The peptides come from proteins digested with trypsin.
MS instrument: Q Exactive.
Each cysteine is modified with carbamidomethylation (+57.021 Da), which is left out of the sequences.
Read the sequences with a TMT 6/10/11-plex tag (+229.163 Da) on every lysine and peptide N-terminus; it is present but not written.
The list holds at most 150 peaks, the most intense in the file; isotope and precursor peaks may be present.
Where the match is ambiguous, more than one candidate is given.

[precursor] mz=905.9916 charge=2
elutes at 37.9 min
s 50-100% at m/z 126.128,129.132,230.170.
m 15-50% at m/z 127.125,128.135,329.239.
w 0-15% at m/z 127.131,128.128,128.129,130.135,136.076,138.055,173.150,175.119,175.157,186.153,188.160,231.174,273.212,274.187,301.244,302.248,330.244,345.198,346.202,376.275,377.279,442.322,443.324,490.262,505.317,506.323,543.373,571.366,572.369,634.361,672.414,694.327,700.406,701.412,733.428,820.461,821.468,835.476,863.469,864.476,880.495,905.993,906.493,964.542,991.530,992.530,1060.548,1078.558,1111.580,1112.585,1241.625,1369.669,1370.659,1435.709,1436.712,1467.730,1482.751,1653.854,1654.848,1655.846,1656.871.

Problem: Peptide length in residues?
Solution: 11 residues.

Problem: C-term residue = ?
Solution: The residue is lysine (K).

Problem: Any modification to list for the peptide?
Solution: No.

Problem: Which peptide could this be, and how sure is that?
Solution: VLEEYQSVEEK (0.99)

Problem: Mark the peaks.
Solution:
tag reporter	129.132
tag reporter	126.128
tag ion	230.170
tag reporter	128.135
tag reporter	127.125
b1	329.239
b4	700.406
a1	301.244
b3	571.366
y1	376.275
b2	442.322
p++ isotope	906.493
y3	634.361
b5	863.469
y2	505.317
y5	820.461
p++	905.993
tag reporter	130.135
b4 isotope	701.412
tag reporter	127.131
tag ion isotope	231.174
b3 isotope	572.369
b6	991.530
b6 isotope	992.530
a4	672.414
y10	1482.751
b7	1078.558
y5 isotope	821.468
y7	1111.580
y4	733.428
y7 isotope	1112.585
a5	835.476
y2 isotope	506.323
b5 isotope	864.476
b7-H2O	1060.548
y9	1369.669
b10	1435.709
b2 isotope	443.324
Y immonium	136.076
b1 isotope	330.244
tag reporter	128.129
b10 isotope	1436.712
y1 isotope	377.279
a1 isotope	302.248
a3	543.373
tag reporter	128.128

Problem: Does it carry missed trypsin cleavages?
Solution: No.